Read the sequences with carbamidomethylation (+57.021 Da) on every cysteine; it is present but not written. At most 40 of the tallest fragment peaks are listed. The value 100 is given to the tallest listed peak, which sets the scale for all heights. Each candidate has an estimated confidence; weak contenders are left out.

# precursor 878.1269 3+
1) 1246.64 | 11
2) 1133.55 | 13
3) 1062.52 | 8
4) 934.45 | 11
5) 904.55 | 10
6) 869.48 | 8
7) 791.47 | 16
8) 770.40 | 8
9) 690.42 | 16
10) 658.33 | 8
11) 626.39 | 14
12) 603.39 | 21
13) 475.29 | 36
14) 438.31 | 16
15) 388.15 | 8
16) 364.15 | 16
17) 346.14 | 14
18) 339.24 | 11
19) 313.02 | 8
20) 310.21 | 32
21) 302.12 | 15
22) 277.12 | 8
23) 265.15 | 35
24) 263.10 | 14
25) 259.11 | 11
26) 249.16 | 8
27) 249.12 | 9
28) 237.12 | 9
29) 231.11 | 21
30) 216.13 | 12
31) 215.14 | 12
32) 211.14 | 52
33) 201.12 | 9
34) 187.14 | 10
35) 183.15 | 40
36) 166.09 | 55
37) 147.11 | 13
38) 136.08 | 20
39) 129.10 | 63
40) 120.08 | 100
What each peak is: 166.09: y1 +F, 265.15: y2 +V, 475.29: y4 +PI, 603.39: y5 +K, 690.42: y6 +S, 791.47: y7 +T, 904.55: y8 +I, 263.10: b2 +FD, 364.15: b3 +T, 934.45: b8, 1062.52: b10 +GA, 1133.55: b11 +A, 1246.64: b12 +I, 346.14: b3-H2O, 658.33: b13-H2O++, 183.15: internal PI-CO, 187.14: internal TI-CO, 201.12: internal IS, 211.14: internal PI, 215.14: internal TI, 216.13: internal SK, 310.21: internal PIV, 339.24: internal KPI, 438.31: internal KPIV, 120.08: imm(F), 136.08: imm(Y)
Best hit: FDTIDDKVGAAISMTYITSKPIVF 99%
Formula: C121H190N26O37S
Calculated mass: 2631.3506 Da
Precursor mass error: +3.1 ppm
Bonds covered: 13 of 23
Protein match: Signal recognition particle receptor subunit alpha (SRPRA, P08240)
Position in protein: 590-613
Protein's organism: Homo sapiens
Measured neutral mass: 2631.359 Da

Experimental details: The analysed material came from Homo sapiens. The method of fragmentation was HCD.